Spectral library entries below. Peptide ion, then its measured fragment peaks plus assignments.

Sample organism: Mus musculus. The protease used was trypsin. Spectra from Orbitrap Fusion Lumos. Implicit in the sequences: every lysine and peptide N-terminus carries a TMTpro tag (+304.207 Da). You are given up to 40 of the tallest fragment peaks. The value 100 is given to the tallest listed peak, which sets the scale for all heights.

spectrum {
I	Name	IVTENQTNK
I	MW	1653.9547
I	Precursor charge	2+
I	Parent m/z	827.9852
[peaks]
175.119; 7
178.302; 5
230.170; 34
232.176; 8
305.214; 55 = whole tag
323.224; 5
388.287; 18
390.303; 50 = a1
418.298; 100 = b1
451.320; 41 = y1
517.366; 47 = b2
565.362; 30 = y2
598.389; 8
618.414; 13 = b3
666.410; 30 = y3
719.461; 5 = a4
747.457; 27 = b4
777.440; 5 = y4-NH3
794.468; 14 = y4
811.411; 16
818.982; 5 = parent-H2O^2+
833.505; 7 = a5
861.500; 25 = b5
878.523; 6
908.510; 22 = y5
961.562; 5 = a6
989.557; 23 = b6
1037.551; 7 = y6
1046.600; 4
1090.603; 10 = b7
1121.580; 4 = y7-NH3
1138.599; 21 = y7
1204.642; 6 = b8
1237.669; 23 = y8
1350.756; 7
1425.801; 7
1476.806; 7
1493.820; 16
1494.826; 33
1637.946; 11
}
ID confidence: near certain

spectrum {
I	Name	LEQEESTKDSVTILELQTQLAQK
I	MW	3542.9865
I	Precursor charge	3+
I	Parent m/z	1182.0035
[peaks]
149.209; 12
149.240; 11
175.118; 10
230.169; 26
233.180; 18
305.213; 20 = whole tag
388.286; 11
418.298; 19 = b1
420.241; 18
451.319; 52 = y1
547.341; 23 = b2
562.351; 12 = y2-NH3
579.377; 44 = y2
650.415; 53 = y3
675.397; 16 = b3
763.497; 21 = y4
878.962; 10
891.556; 13 = y5
933.484; 18 = b5
992.600; 22 = y6
1035.067; 14 = b13^2+
1091.607; 13 = b14^2+
1121.662; 14
1156.121; 15 = b15^2+
1234.752; 17
1519.667; 11
1668.894; 17 = b9
1755.847; 12
1845.862; 15
1854.995; 17 = b11
1938.020; 23 = b12-H2O
1956.034; 22 = b12
2052.107; 10 = b13-NH3
2070.122; 29
2183.210; 28
2312.244; 55
2364.165; 100
2425.359; 10
2553.395; 23
3384.852; 12
}
ID confidence: near certain

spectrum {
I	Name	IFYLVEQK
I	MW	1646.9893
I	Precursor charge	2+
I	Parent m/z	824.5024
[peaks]
110.071; 9
120.081; 14 = imm F
149.199; 11
149.211; 18
155.627; 11
187.731; 9
223.700; 10
230.170; 57
233.180; 12
263.970; 9
305.214; 61 = whole tag
321.209; 11
336.367; 10
370.187; 10
383.078; 11
388.289; 25
390.304; 59 = a1
396.308; 10
418.299; 97 = b1
434.745; 11
451.320; 80 = y1
468.280; 17
538.401; 11
565.368; 54 = b2
579.379; 33 = y2
594.582; 10
677.320; 11
708.356; 11
708.422; 49 = y3
728.431; 100 = b3
807.491; 33 = y4
841.514; 74 = b4
920.567; 15 = y5
940.581; 34 = b5
1069.623; 24 = b6
1083.630; 15 = y6
1230.696; 19 = y7
1486.865; 14
1490.870; 36
1616.589; 12
}
ID confidence: near certain

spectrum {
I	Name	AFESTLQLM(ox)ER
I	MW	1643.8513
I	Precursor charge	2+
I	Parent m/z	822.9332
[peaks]
175.119; 24 = y1
230.170; 20
304.161; 5 = y2
305.214; 25 = whole tag
322.241; 6
323.224; 6
348.256; 10 = a1
372.165; 13
376.251; 23 = b1
388.288; 7
398.182; 7
411.719; 6
420.241; 10
451.320; 17
470.167; 6
495.288; 5
501.243; 13
523.319; 6 = b2
642.286; 14
652.361; 10 = b3
668.270; 6
739.394; 7 = b4
741.423; 6 = y6-CH4SO
801.319; 7
840.441; 14 = b5
929.504; 18 = y8-CH4SO
953.528; 8 = b6
1058.541; 7 = y9-CH4SO
1081.582; 12 = b7
1205.612; 18 = y10-CH4SO
1348.680; 5
1402.696; 7
1405.708; 6
1419.723; 27
1439.745; 9
1484.742; 5
1489.746; 6
1494.823; 8
1510.779; 13
1580.859; 100
}
ID confidence: near certain

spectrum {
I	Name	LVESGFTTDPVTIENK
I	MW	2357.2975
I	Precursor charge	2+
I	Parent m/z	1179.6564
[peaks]
135.474; 7
150.219; 6
164.865; 7
178.299; 12
204.572; 7
230.170; 17
233.179; 14
277.650; 8
294.443; 7
298.176; 8 = int(PVT)
302.307; 7
305.214; 42 = whole tag
340.361; 7
388.288; 21
390.304; 23 = a1
418.298; 100 = b1
451.320; 32 = y1
477.449; 8
489.373; 10 = a2
517.366; 52 = b2
565.363; 39 = y2
642.426; 9
646.409; 52 = b3
676.394; 10 = y3-H2O
694.404; 47 = y3
733.436; 9 = b4
790.463; 20 = b5
807.492; 13 = y4
908.539; 33 = y5
937.526; 16 = b6
1038.586; 25 = b7
1087.654; 9
1090.183; 10
1104.659; 73 = y7
1121.618; 10 = b8-H2O
1135.686; 9
1219.684; 11 = y8
1237.649; 10
1254.651; 57 = b9
1450.766; 9 = b11
}
ID confidence: near certain